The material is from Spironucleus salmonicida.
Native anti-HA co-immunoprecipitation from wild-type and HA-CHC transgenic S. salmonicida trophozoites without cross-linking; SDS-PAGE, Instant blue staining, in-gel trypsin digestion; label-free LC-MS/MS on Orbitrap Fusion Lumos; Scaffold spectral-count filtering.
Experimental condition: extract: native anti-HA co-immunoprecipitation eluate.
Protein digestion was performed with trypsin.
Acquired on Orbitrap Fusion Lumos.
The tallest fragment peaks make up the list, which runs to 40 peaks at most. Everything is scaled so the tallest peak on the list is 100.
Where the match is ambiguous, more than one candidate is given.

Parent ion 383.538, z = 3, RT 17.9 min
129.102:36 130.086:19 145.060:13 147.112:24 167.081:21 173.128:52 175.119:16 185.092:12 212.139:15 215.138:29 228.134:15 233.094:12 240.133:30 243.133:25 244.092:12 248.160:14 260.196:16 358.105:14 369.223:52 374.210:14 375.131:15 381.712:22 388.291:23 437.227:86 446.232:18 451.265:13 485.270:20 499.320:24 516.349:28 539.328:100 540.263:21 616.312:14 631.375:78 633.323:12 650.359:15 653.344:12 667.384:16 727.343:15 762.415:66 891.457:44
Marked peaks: {"147.112": "y1 +K", "260.196": "y2 +L", "388.291": "y3 +K", "516.349": "y4 +Q", "631.375": "y5 +D", "762.415": "y6 +M", "381.712": "y6^2", "891.457": "y7 +E", "446.232": "y7^2", "145.060": "b2 +GS", "129.102": "y1-18", "130.086": "y1-17", "499.320": "y4-17", "437.227": "y7-18^2", "240.133": "b3-18", "215.138": "int(IE-28)", "243.133": "int(IE)", "244.092": "int(DQ)", "375.131": "int(MDQ)", "485.270": "int(DQKL)"}
Putative IDs:
  GSIEMDQKLK	99%
Formula: C48H85N13O17S
Matched intensity: 58%
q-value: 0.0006
Precursor neutral mass: 1147.592 Da